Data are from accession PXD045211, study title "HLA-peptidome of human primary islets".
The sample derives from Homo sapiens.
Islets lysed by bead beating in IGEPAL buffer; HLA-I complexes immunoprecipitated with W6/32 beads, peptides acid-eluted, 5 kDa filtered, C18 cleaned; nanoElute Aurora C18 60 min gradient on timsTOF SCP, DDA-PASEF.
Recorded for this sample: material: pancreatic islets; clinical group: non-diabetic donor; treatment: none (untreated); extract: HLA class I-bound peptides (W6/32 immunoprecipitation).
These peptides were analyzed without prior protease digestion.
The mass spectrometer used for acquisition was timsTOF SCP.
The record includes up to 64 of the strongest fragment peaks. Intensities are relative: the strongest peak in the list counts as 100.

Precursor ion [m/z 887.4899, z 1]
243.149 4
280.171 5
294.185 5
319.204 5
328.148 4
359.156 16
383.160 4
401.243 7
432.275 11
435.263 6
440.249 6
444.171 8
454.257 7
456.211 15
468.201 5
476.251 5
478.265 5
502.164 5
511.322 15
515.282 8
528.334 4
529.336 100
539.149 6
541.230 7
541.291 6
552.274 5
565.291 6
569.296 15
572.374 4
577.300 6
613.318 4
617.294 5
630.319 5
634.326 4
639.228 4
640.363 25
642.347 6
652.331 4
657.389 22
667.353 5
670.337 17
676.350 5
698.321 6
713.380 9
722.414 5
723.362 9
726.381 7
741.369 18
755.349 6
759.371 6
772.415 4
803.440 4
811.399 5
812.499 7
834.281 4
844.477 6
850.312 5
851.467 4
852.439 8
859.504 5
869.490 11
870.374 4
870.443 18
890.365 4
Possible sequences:
#1 TEQPLTAK, probability 0.99
PTMs: none | Elemental formula: C38H66N10O14 | Monoisotopic mass: 886.4760 Da | Error: +7.5 ppm | Share of listed intensity explained: 59% | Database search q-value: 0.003 | Protein match: Nucleotide exchange factor SIL1 (SIL1, Q9H173) | Position in protein: 279-286 | Taxon: Homo sapiens | Precursor neutral mass: 886.483 Da | Order taken from the database: T1-E2
Fragment matches:
- y3, 319.204
- y4, 432.275
- y5, 529.336
- y6, 657.389
- b3, 359.156
- b4, 456.211
- b5, 569.296
- b6, 670.337
- b7, 741.369
- y5-H2O, 511.322
- y6-NH3, 640.363
- b5-NH3, 552.274
- b6-H2O, 652.331
- b7-H2O, 723.362
- a5, 541.291
- a6, 642.347
- a7, 713.380
- parent-H2O, 869.490
- parent-NH3, 870.443
- internal QPLT, 440.249